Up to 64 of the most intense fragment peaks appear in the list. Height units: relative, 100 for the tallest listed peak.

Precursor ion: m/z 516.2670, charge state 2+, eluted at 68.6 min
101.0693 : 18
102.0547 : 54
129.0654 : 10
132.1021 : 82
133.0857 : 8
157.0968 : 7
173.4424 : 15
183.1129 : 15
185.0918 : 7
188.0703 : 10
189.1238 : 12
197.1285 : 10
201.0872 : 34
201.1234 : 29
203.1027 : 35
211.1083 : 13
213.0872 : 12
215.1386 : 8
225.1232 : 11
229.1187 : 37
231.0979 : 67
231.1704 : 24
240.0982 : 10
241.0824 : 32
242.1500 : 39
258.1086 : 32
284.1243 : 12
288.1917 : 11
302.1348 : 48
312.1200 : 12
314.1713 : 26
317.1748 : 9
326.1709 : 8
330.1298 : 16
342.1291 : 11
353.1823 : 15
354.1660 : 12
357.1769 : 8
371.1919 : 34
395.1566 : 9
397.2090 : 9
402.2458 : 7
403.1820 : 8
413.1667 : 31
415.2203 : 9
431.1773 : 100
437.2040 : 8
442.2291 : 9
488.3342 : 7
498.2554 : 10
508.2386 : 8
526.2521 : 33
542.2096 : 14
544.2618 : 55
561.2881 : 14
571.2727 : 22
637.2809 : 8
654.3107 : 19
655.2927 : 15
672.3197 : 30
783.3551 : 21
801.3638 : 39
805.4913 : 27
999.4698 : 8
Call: TEAELQEVI
How sure: 99%
Competing matches: n/a
Modified residues: none
Formula: C44H74N10O18
Precursor error: +1.2 ppm
Matched intensity: 73%
Bonds covered: 7 of 8
Species: Homo sapiens
Neutral mass: 1030.519 Da
Peak labels:
102.0547 E immonium
132.1021 y1
201.0872 internal-EA
201.1234 internal-EV-CO
203.1027 a2
211.1083 internal-EV-H2O
213.0872 b2-H2O
229.1187 internal-EV
231.0979 b2
231.1704 y2
240.0982 internal-QE-H2O
242.1500 internal-LQ
258.1086 internal-QE
284.1243 b3-H2O
302.1348 b3
312.1200 internal-EAE-H2O
314.1713 internal-AEL
330.1298 internal-EAE
353.1823 internal-ELQ-H2O
357.1769 internal-QEV
371.1919 internal-ELQ
403.1820 a4
413.1667 b4-H2O
431.1773 b4
442.2291 internal-AELQ
526.2521 b5-H2O
544.2618 b5
654.3107 b6-H2O
655.2927 b6-NH3
672.3197 b6
783.3551 b7-H2O
801.3638 b7

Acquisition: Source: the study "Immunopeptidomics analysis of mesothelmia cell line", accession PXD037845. Sample origin: Homo sapiens. No protease was used to prepare these peptides. These spectra were measured on Orbitrap Fusion.